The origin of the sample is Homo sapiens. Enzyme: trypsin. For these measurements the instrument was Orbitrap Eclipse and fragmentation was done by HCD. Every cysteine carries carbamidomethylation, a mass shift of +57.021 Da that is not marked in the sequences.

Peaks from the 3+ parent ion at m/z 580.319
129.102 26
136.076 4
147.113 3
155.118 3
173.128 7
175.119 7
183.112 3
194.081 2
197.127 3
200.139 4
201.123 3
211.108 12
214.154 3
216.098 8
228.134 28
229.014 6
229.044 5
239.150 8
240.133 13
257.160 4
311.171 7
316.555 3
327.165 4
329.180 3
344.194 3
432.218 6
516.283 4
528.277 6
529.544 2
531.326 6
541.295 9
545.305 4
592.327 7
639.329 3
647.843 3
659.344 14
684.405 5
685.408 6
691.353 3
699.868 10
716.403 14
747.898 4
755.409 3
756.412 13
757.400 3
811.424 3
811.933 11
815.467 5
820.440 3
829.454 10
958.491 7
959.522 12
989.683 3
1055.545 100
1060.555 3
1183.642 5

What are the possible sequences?
VQLSQKPEGINLQER
Probability: 99%
Competing matches: nothing close

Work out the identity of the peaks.
173.13: int. LS-CO; 175.12: y1; 183.11: int. LS-H2O; 200.14: a2; 201.12: int. LS; 211.11: b2-NH3; 216.10: int. SQ; 228.13: b2; 257.16: int. QK; 311.17: int. QLS-H2O; 329.18: int. QLS; 344.19: int. SQK; 432.22: y3; 528.28: y9++; 545.31: y4; 592.33: y10++; 647.84: y11-NH3++; 659.34: y5; 684.41: b6; 691.35: y12-NH3++; 699.87: y12++; 747.90: y13-NH3++; 755.41: y6-NH3; 756.41: y13++; 811.93: y14-NH3++; 820.44: y14++; 829.45: y7; 958.49: y8; 1055.55: y9; 1183.64: y10